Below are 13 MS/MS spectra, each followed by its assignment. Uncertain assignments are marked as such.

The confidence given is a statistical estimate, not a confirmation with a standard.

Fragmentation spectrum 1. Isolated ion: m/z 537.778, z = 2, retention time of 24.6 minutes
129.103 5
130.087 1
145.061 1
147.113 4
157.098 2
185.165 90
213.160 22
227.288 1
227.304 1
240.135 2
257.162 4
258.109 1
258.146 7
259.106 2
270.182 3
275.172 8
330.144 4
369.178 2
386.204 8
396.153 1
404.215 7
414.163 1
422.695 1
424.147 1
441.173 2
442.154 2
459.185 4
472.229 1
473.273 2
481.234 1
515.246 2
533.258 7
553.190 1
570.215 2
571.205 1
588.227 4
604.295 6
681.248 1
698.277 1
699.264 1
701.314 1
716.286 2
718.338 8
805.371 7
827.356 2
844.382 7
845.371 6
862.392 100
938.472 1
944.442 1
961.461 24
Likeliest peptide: IVGSNAEEQK
Confidence: good
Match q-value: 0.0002 | Neutral mass: 1073.541 Da
Peak labels: {"862.39": "y8", "185.17": "a2", "961.46": "y9", "213.16": "b2", "386.20": "y3-H2O", "718.34": "y6", "275.17": "y2", "533.26": "y4", "805.37": "y7", "404.22": "y3", "844.38": "y8-H2O", "258.15": "y2-NH3", "845.37": "y8-NH3", "604.30": "y5", "129.10": "y1-H2O", "147.11": "y1", "257.16": "y2-H2O", "330.14": "internal GSNA", "270.18": "b3", "515.25": "y4-H2O", "259.11": "internal GSN", "157.10": "internal VG", "944.44": "y9-NH3", "258.11": "internal EQ", "130.09": "y1-NH3", "472.23": "y9-H2O(2+)", "422.70": "y8-H2O(2+)", "145.06": "internal GS", "701.31": "y6-NH3", "481.23": "y9(2+)"}

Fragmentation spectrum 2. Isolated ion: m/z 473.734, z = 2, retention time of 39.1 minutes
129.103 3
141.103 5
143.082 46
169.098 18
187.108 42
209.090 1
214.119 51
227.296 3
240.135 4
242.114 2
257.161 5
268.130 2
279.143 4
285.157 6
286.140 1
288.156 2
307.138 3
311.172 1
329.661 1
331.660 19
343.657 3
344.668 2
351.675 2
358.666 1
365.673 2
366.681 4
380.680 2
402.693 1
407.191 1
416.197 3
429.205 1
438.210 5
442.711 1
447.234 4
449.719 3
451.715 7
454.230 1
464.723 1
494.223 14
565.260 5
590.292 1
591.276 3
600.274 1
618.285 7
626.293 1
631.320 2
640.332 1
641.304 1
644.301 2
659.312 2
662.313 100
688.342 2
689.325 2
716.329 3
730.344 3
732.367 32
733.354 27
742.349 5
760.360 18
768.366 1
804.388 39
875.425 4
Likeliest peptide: AAAATNNGEK
Confidence: good
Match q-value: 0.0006 | Neutral mass: 945.453 Da
Peak labels: {"662.31": "y6", "214.12": "b3", "143.08": "b2", "804.39": "y8", "733.35": "y7", "331.66": "y6(2+)", "285.16": "b4", "257.16": "a4", "875.43": "y9", "716.33": "y7-NH3", "129.10": "y1-H2O", "644.30": "y6-H2O", "402.69": "y8(2+)", "358.67": "y7-NH3(2+)"}

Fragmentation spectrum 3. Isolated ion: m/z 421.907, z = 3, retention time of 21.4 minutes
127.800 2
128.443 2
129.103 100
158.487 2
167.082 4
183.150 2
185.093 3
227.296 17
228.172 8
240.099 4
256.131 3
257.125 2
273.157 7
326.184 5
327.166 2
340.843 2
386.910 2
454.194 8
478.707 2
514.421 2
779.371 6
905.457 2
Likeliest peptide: KKYEQEVALR
Confidence: tentative
Neutral mass: 1262.699 Da
Peak labels: {"129.10": "b2(2+)", "905.46": "b7"}

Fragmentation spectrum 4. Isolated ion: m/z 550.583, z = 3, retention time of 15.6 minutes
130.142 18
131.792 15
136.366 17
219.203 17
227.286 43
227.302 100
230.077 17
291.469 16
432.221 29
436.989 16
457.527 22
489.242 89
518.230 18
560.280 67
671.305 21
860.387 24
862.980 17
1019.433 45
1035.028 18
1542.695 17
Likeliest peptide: KTENESTGGDAAGGNNK
Confidence: good
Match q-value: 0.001 | Neutral mass: 1648.727 Da
Peak labels: {"489.24": "y5", "560.28": "y6", "1019.43": "b10", "432.22": "y4", "860.39": "y10", "671.31": "b6-H2O", "230.08": "internal GGD"}

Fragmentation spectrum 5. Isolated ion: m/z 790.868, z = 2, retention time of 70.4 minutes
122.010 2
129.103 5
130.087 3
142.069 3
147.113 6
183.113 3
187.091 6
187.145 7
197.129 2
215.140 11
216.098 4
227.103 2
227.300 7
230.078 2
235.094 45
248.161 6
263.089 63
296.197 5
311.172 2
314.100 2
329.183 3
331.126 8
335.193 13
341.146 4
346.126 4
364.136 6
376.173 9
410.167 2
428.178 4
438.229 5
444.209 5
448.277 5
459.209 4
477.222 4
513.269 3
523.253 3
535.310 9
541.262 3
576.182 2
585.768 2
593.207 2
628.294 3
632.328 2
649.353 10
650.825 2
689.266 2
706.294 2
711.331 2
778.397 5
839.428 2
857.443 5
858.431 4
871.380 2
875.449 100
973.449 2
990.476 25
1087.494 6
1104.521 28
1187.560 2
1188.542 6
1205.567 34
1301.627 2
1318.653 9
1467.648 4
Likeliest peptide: LC(+45.99)LTNDPENSLSTK
Confidence: firm
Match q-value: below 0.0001 | Neutral mass: 1579.721 Da
Peak labels: {"875.45": "y8", "263.09": "b2", "235.09": "a2", "1205.57": "y11", "1104.52": "y10", "990.48": "y9", "335.19": "y3", "215.14": "internal LT", "649.35": "y6", "535.31": "y5", "376.17": "b3", "1318.65": "y12", "331.13": "internal TND", "187.15": "internal LT-CO", "147.11": "y1", "248.16": "y2", "1087.49": "y10-NH3", "364.14": "internal C(+45.99)LT", "1188.54": "y11-NH3", "438.23": "y8(2+)", "444.21": "internal LTND", "448.28": "y4", "129.10": "y1-H2O", "857.44": "y8-H2O", "778.40": "y7", "858.43": "y8-NH3", "477.22": "b4", "346.13": "internal C(+45.99)LT-H2O", "341.15": "internal PEN", "459.21": "b4-H2O", "1467.65": "y13", "216.10": "internal TN", "428.18": "internal TNDP", "130.09": "y1-NH3", "329.18": "internal LTN", "628.29": "internal PENSLS", "541.26": "internal PENSL", "230.08": "internal ND", "706.29": "b6", "227.10": "internal PE", "689.27": "b6-NH3", "197.13": "internal LT-H2O", "1187.56": "y11-H2O", "1301.63": "y12-NH3", "311.17": "internal LTN-H2O", "650.83": "y12-H2O(2+)", "632.33": "y6-NH3", "973.45": "y9-NH3"}

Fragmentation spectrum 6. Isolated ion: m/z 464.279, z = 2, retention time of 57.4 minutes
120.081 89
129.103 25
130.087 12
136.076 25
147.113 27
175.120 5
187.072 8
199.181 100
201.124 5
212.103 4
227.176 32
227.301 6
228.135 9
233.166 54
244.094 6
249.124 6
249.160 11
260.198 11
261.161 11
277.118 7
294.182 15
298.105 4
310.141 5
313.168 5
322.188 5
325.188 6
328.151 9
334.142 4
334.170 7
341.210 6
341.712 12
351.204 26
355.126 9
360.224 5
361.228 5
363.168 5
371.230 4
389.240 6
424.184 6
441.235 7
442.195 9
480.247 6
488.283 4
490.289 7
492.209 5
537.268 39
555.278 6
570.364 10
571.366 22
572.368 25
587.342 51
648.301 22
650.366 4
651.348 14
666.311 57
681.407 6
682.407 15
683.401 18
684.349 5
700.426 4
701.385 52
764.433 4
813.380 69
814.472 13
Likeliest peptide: LLNPTELK
Confidence: firm
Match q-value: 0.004 | Neutral mass: 926.543 Da
Peak labels: {"199.18": "a2", "701.39": "y6", "587.34": "y5", "227.18": "b2", "147.11": "y1", "129.10": "y1-H2O", "814.47": "y7", "130.09": "y1-NH3", "260.20": "y2", "328.15": "internal PTE", "442.20": "internal NPTE", "441.24": "internal PTEL", "490.29": "y4", "389.24": "y3", "325.19": "internal LNP", "310.14": "internal PTE-H2O", "371.23": "y3-H2O"}

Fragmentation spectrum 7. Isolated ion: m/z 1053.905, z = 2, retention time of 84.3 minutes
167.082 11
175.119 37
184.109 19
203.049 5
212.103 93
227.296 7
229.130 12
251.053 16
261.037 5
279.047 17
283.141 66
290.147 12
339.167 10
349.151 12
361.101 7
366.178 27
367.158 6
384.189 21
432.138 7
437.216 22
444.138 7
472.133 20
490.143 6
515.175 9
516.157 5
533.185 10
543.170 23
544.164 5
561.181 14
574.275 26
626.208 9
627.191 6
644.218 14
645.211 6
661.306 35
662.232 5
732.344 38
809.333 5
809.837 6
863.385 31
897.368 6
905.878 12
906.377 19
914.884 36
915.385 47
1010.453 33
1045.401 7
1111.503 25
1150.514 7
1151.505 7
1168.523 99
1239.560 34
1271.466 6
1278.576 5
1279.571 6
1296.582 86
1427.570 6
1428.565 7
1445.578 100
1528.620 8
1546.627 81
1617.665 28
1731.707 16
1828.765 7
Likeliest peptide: EC(+45.99)PNATC(+45.99)GAGTFMASHFDR
Confidence: firm
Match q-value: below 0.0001 | Neutral mass: 2105.795 Da
Peak labels: {"1445.58": "y13", "1168.52": "y10", "212.10": "internal PN", "1296.58": "y12", "1546.63": "y14", "283.14": "internal PNA", "915.39": "y17(2+) isotope", "732.34": "y6", "175.12": "y1", "914.88": "y17(2+)", "661.31": "y5", "1239.56": "y11", "1010.45": "y8", "863.39": "y7", "1617.67": "y15", "574.28": "y4", "1111.50": "y9", "543.17": "b5-H2O", "437.22": "y3", "384.19": "internal PNAT", "472.13": "b4-H2O", "906.38": "y17-NH3(2+)", "184.11": "internal PN-CO", "279.05": "b2", "251.05": "a2", "1731.71": "y16", "644.22": "b6-H2O", "561.18": "b5", "290.15": "y2", "905.88": "y17-H2O(2+)", "533.19": "a5", "1528.62": "y14-H2O", "432.14": "internal C(+45.99)PNA", "1151.51": "y10-NH3", "361.10": "internal C(+45.99)PN", "1828.77": "y17", "1150.51": "y10-H2O", "1428.57": "y13-NH3", "1279.57": "y12-H2O isotope", "809.84": "y15(2+) isotope", "490.14": "b4", "1427.57": "y13-H2O", "1278.58": "y12-H2O", "261.04": "b2-H2O", "662.23": "b6", "809.33": "y15(2+)"}

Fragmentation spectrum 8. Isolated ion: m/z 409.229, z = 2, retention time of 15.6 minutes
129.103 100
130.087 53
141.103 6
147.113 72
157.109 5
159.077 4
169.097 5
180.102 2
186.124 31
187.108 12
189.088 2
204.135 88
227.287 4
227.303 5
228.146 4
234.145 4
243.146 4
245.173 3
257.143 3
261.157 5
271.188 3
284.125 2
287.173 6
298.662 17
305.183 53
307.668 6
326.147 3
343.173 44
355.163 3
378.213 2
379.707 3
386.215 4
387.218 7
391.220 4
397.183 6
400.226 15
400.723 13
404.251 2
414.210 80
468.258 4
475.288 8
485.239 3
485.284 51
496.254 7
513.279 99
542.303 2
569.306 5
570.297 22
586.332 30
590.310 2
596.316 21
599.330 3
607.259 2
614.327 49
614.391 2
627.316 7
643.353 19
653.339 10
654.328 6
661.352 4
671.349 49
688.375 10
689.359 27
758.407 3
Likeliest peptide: RADAVTGK
Confidence: firm
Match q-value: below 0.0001 | Neutral mass: 816.443 Da
Peak labels: {"129.10": "y1-H2O", "513.28": "b5", "204.14": "y2", "414.21": "b4", "147.11": "y1", "130.09": "y1-NH3", "305.18": "y3", "485.28": "a5", "671.35": "b7", "614.33": "b6", "343.17": "b3", "186.12": "y2-H2O", "586.33": "a6", "596.32": "b6-H2O", "643.35": "a7", "298.66": "b6-H2O(2+)", "400.23": "precursor-H2O(2+)", "187.11": "y2-NH3", "653.34": "b7-H2O", "475.29": "y5", "496.25": "b5-NH3", "307.67": "b6(2+)", "654.33": "b7-NH3", "287.17": "y3-H2O", "397.18": "b4-NH3", "159.08": "internal TG", "661.35": "y7", "386.22": "a4", "228.15": "b2", "326.15": "b3-NH3", "257.14": "b5(2+)", "590.31": "y6", "404.25": "y4"}

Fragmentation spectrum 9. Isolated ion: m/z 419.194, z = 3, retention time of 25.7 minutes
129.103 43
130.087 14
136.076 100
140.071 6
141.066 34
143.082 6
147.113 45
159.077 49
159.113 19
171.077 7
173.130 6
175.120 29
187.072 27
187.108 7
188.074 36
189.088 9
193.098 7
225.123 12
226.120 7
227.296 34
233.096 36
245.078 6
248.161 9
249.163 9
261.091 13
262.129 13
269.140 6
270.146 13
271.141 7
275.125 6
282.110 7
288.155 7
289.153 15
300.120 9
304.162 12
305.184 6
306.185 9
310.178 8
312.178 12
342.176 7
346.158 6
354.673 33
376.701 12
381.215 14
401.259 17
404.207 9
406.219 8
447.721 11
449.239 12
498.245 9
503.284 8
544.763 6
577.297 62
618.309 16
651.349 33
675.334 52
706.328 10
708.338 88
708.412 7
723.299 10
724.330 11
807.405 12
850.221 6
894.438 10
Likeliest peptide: METSVMGAHHR
Confidence: firm
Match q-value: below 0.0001 | Neutral mass: 1254.560 Da
Peak labels: {"708.34": "y6", "577.30": "y5", "233.10": "a2", "354.67": "y6(2+)", "175.12": "y1", "289.15": "y5(2+)", "270.15": "internal TSV-H2O", "261.09": "b2", "807.41": "y7", "312.18": "y2", "225.12": "y3(2+)", "449.24": "y3", "447.72": "y8(2+)", "894.44": "y8", "404.21": "y7(2+)", "498.25": "y9(2+)", "288.16": "internal TSV", "346.16": "y6-NH3(2+)"}

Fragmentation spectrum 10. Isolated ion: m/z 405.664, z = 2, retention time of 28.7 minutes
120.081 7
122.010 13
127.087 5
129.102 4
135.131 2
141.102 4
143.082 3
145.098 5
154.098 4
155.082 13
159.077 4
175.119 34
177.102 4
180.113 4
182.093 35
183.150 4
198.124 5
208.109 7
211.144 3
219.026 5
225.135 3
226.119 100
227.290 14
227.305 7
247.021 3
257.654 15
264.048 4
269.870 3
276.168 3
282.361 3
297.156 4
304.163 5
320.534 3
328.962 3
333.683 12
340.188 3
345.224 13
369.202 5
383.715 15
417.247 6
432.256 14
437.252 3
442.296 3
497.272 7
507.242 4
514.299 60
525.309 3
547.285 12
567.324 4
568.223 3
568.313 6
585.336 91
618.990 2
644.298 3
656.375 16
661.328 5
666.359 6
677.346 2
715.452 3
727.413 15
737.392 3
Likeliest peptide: C(+45.99)NDSGIR
Confidence: firm
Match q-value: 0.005 | Neutral mass: 809.313 Da
Peak labels: {"175.12": "y1", "432.26": "y4", "122.01": "a1", "345.22": "y3", "547.29": "y5", "661.33": "y6", "264.05": "b2", "644.30": "y6-NH3", "247.02": "b2-NH3"}

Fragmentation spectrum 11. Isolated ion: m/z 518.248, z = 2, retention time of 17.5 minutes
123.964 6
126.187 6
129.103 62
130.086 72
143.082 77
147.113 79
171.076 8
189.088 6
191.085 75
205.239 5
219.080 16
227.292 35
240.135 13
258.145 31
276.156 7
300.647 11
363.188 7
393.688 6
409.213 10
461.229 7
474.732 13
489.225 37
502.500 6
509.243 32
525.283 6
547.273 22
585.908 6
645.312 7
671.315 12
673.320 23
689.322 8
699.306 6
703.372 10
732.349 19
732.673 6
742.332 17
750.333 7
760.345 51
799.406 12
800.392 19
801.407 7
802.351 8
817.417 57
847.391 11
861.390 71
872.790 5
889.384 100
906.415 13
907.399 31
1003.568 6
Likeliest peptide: SMNRPSSEK
Confidence: firm
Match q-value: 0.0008 | Neutral mass: 1034.481 Da
Peak labels: {"889.38": "b8", "147.11": "y1", "191.09": "a2", "130.09": "y1-NH3", "861.39": "a8", "129.10": "y1-H2O", "817.42": "y7", "760.35": "b7", "489.23": "b4", "509.24": "precursor-H2O(2+)", "258.15": "y2-H2O", "547.27": "y5", "800.39": "y7-NH3", "732.35": "a7", "742.33": "b7-H2O", "219.08": "b2", "474.73": "y8(2+)", "799.41": "y7-H2O", "703.37": "y6", "409.21": "y7(2+)", "363.19": "y3", "276.16": "y2", "461.23": "a4"}

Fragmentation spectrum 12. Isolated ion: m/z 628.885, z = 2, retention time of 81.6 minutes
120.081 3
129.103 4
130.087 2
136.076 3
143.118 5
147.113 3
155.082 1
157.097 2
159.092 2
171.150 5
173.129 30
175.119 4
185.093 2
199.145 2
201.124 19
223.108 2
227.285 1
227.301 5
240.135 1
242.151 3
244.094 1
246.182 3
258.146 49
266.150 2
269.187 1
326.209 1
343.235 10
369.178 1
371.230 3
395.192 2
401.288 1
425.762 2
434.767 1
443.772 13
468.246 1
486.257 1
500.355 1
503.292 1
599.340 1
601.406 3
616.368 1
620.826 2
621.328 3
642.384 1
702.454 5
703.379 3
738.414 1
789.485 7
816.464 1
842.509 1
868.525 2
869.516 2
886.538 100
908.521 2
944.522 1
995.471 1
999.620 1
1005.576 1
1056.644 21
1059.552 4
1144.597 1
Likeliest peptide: SIGLPSTTVLIR
Confidence: firm
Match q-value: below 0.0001 | Neutral mass: 1255.755 Da
Peak labels: {"886.54": "y8", "258.15": "b3", "173.13": "a2", "1056.64": "y10", "201.12": "b2", "443.77": "y8(2+)", "343.24": "a4", "789.49": "y7", "702.45": "y6", "175.12": "y1", "601.41": "y5", "371.23": "b4", "868.53": "y8-H2O", "185.09": "internal PS", "157.10": "internal PS-CO", "869.52": "y8-NH3", "599.34": "internal PSTTVL", "486.26": "internal PSTTV", "434.77": "y8-H2O(2+)", "401.29": "y3", "500.36": "y4", "999.62": "y9", "240.14": "b3-H2O"}

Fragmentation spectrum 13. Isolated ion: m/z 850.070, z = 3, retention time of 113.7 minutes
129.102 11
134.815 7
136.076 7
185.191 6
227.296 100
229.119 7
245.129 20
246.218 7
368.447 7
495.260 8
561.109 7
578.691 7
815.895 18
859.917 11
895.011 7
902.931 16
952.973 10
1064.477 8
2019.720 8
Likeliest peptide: IDGDPFVSSPVDLAAHMDSVFGSGK
Confidence: tentative
Neutral mass: 2547.188 Da
Peak labels: {"815.90": "y16(2+)", "902.93": "y18(2+)", "129.10": "y1-H2O", "495.26": "y5", "1064.48": "y10", "229.12": "b2"}

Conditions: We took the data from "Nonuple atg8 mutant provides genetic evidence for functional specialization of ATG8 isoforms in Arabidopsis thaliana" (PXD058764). Species sampled: Arabidopsis thaliana. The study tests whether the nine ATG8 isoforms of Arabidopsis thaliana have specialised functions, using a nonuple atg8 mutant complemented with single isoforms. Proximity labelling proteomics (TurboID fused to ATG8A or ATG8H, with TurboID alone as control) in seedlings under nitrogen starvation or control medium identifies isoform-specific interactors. Recorded for this sample: strain: Col-0; material: seedlings, 7-day-old; extract: streptavidin pull-down of biotinylated proteins, on-bead trypsin digest. The digesting enzyme was trypsin. Precursors were fragmented using HCD; instrument: Orbitrap Exploris 480.